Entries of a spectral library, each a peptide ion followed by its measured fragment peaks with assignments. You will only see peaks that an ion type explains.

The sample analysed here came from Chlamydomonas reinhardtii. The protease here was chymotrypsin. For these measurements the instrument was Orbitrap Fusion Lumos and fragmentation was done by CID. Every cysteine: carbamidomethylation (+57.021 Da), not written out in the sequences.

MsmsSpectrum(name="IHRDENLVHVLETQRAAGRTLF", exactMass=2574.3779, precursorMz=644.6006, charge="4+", msms=[(439.727,27,"b7^2"),(489.262,32,"b8^2"),(522.279,6,"b4"),(533.630,84,"y14^3"),(549.279,4,"b9-17^2"),(557.792,42,"b9^2"),(560.815,17,"y10^2"),(566.654,7,"y15^3"),(607.325,34,"b10^2"),(614.326,4,"b15^3"),(625.334,17,"y11^2"),(640.103,4,"precursor-18^4"),(640.346,8,"precursor-17^4"),(663.869,5,"b11^2"),(664.372,6,"y6"),(681.878,70,"y12^2"),(685.374,7,"y18^3"),(685.706,10,"y18^3 isotope"),(728.390,13,"b12^2"),(731.413,66,"y13^2"),(735.412,4,"y7"),(765.367,5,"b6"),(799.942,100,"y14^2"),(849.476,13,"y15^2"),(878.446,10,"b7"),(977.515,41,"b8")])
Conf.: near certain, 99%